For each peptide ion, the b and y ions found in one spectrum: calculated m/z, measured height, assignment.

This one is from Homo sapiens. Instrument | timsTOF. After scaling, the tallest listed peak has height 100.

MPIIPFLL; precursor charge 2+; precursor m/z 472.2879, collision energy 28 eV
342.185 100 = b3
455.269 54 = b4
489.307 62 = y4
552.321 91 = b5
699.390 73 = b6

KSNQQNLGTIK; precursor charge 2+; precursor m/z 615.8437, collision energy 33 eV
260.197 24 = y2
330.177 42 = b3
361.245 39 = y3
418.266 41 = y4
458.236 47 = b4
531.350 25 = y5
586.294 37 = b5
645.393 48 = y6
700.337 93 = b6
773.452 58 = y7
813.421 100 = b7
870.443 33 = b8
901.510 24 = y8
971.490 19 = b9
1015.553 36 = y9
1084.575 28 = b10
1102.585 41 = y10

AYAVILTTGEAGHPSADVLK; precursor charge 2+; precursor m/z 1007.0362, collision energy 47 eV
235.108 21 = b2
306.145 46 = b3
359.265 40 = y3
405.213 49 = b4
518.297 29 = b5
631.381 100 = b6
729.414 44 = y7
732.429 20 = b7
833.477 13 = b8
866.473 23 = y8
890.498 19 = b9
923.495 17 = y9
1019.541 24 = b10
1180.596 30 = y12
1281.643 29 = y13
1382.691 13 = y14

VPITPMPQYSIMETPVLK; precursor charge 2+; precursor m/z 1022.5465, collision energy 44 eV
260.197 100 = y2
411.260 57 = b4
456.318 33 = y4
736.406 48 = b7
1027.528 21 = b9
1633.833 44 = y14

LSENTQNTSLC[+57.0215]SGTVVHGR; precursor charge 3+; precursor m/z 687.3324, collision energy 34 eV
232.140 38 = y2
330.166 29 = b3
363.206 51 = y7^2
369.199 23 = y3
444.209 28 = b4
468.268 50 = y4
486.738 81 = y9^2
543.280 100 = y10^2
545.257 39 = b5
567.336 51 = y5
586.796 41 = y11^2
637.320 58 = y12^2
668.384 43 = y6
673.315 15 = b6
694.341 49 = y13^2
725.405 30 = y7
758.370 55 = y14^2
787.358 33 = b7
808.894 56 = y15^2
812.437 43 = y8
865.916 26 = y16^2
888.406 20 = b8
930.437 44 = y17^2
943.439 31 = b18^2
972.468 32 = y9
973.953 29 = y18^2
975.438 19 = b9
1085.552 52 = y10
1088.522 30 = b10
1172.584 29 = y11
1273.632 14 = y12
1387.675 32 = y13

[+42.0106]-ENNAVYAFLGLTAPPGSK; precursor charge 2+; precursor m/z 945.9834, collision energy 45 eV
388.219 26 = y4
400.146 66 = b3
471.183 100 = b4
485.272 45 = y5
556.309 12 = y6
570.252 40 = b5
657.357 36 = y7
733.315 28 = b6
804.352 30 = b7
827.462 26 = y9
940.546 19 = y10
951.421 22 = b8
1087.615 21 = y11
1121.526 40 = b10
1158.652 53 = y12
1321.715 15 = y13
1420.783 23 = y14
1491.821 19 = y15

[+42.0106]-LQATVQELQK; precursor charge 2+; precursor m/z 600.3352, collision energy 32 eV
284.160 93 = b2
388.255 100 = y3
645.357 33 = y5
683.372 62 = b6
744.425 66 = y6
845.473 44 = y7
916.510 68 = y8
1044.568 44 = y9